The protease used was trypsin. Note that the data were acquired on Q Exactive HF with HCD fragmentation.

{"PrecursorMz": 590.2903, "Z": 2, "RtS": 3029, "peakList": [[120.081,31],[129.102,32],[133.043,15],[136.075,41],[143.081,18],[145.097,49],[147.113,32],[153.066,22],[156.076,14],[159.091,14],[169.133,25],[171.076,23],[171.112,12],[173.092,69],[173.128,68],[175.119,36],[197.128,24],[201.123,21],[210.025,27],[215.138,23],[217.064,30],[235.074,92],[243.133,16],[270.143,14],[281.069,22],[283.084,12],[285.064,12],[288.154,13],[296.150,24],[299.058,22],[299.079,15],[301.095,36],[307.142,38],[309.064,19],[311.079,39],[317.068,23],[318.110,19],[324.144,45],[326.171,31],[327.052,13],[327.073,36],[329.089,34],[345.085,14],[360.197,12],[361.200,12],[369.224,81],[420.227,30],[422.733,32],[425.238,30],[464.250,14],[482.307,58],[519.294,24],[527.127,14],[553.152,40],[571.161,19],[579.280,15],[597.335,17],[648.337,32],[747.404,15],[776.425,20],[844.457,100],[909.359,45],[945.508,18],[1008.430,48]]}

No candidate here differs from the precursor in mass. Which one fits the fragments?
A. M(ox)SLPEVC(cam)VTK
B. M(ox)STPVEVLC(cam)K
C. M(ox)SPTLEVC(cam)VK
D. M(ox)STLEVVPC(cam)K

Answer: B (M(ox)STPVEVLC(cam)K).

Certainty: 0.99
Peaks accounted for: 147.113 -> y1 | 307.142 -> y2 | 420.227 -> y3 | 519.294 -> y4 | 648.337 -> y5 | 747.404 -> y6 | 844.457 -> y7 | 422.733 -> y7++ | 945.508 -> y8 | 235.074 -> b2 | 129.102 -> y1-H2O | 464.250 -> y8-H2O++ | 171.076 -> b2-CH4SO | 217.064 -> b2-H2O | 318.110 -> b3-H2O | 326.171 -> internal PVE | 425.238 -> internal PVEV | 133.043 -> imm(C(cam))